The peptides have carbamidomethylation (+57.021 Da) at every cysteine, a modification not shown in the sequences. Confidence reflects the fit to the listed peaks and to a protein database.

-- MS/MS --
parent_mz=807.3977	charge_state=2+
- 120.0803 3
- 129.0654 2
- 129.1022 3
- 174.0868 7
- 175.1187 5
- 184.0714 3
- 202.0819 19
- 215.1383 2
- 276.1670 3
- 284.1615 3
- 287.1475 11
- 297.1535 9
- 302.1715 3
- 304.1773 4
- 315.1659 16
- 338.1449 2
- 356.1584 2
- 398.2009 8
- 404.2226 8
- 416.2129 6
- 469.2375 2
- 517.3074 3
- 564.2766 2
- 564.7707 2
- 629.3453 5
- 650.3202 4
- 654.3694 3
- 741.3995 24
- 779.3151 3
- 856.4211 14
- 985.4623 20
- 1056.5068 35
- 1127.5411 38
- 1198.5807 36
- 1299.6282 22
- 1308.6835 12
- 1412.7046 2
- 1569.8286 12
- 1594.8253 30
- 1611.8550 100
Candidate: NSLTAAAEDSHIQTR, 99%
Mods: none | Theoretical neutral mass: 1612.7805 Da | Matched intensity: 61% | Bond coverage: 13 of 14 | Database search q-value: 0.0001 | Precursor neutral mass: 1612.781 Da | Order not fixed by the main ion series: N1-S2
Assignments: y1 +R (175.1187) | y2 +T (276.1670) | y3 +Q (404.2226) | y4 +I (517.3074) | y5 +H (654.3694) | y6 +S (741.3995) | y7 +D (856.4211) | y8 +E (985.4623) | y9 +A (1056.5068) | y10 +A (1127.5411) | y10++ (564.2766) | y11 +A (1198.5807) | y12 +T (1299.6282) | y12++ (650.3202) | y13 +L (1412.7046) | b2 +NS (202.0819) | b3 +L (315.1659) | b4 +T (416.2129) | b2-H2O (184.0714) | b3-H2O (297.1535) | b4-H2O (398.2009) | b5-H2O (469.2375) | a2 (174.0868) | internal LT (215.1383) | internal SLT-H2O (284.1615) | internal SLT (302.1715)

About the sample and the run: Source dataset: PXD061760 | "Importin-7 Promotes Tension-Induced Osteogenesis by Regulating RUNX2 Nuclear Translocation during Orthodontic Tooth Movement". The origin of the sample is Rattus norvegicus. Proteins were subjected to digestion with trypsin. Instrument = Q Exactive. The software merged each recognised isotope cluster into one peak at charge 1.